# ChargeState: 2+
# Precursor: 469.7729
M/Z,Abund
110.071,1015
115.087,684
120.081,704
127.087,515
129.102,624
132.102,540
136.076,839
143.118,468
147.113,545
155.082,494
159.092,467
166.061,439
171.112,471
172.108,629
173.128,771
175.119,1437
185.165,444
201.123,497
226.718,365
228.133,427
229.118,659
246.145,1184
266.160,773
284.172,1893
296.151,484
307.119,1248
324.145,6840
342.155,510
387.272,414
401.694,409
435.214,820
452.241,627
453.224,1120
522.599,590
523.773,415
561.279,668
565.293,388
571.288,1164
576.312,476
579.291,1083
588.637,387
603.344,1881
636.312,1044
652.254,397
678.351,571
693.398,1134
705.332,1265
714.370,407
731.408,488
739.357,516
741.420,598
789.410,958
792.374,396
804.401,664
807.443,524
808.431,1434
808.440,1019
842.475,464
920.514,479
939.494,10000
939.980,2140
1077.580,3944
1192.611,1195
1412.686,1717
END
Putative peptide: KHNLTVNL - 30%
Annotation: y2 = 246.145, b6 = 693.398, immonium H = 110.071, b2 = 266.160, y2-NH3 = 229.118, y1 = 132.102, b7 = 807.443, y2-H2O = 228.133

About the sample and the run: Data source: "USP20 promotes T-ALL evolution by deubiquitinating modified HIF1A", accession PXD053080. The sample originates from Homo sapiens. Sample conditions: material: cell lysate immunoprecipitate; genotype: USP20-Flag overexpression; treatment: anti-Flag (USP20-Flag) pull-down. The protease here was trypsin. Analysis was carried out on Orbitrap Exploris 480. These are deconvoluted peaks, so an ion of higher charge, the precursor included, can appear at its 1+ m/z.